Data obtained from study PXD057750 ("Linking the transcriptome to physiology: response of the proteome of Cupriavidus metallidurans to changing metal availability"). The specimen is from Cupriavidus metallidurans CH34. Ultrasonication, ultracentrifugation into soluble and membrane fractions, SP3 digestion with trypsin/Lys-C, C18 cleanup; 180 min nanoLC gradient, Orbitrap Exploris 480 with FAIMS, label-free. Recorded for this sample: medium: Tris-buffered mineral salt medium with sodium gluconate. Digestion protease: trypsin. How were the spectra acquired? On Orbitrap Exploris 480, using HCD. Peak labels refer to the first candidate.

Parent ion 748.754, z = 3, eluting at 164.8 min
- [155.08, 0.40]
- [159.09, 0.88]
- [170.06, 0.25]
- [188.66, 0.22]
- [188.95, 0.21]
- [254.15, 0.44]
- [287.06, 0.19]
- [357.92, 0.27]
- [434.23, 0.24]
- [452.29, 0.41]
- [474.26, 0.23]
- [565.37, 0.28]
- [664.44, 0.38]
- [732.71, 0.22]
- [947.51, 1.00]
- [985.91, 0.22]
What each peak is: 434.23 (y4+), 947.51 (y9+), 474.26 (y9++), 452.29 (b5+), 565.37 (b6+), 664.44 (b7+), 155.08 (int(PG)), 254.15 (int(GVP)), 159.09 (Imm-W)
Candidates, best first:
1) IPAVALVYWQGVPGVFLATDK (90%)
Chemical formula: C109H166N24O27
Calculated mass: 2243.2354 Da
Bond coverage: 5 of 20
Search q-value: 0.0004
Protein match: Heavy metal cation tricomponent efflux membrane fusion protein NimB (CzcB-like) (nimB, Q1LBD5)
Species: Cupriavidus metallidurans
Precursor neutral mass: 2243.240 Da
Order taken from the database: I1-A5, Y8-V12, P13-L17, A18-K21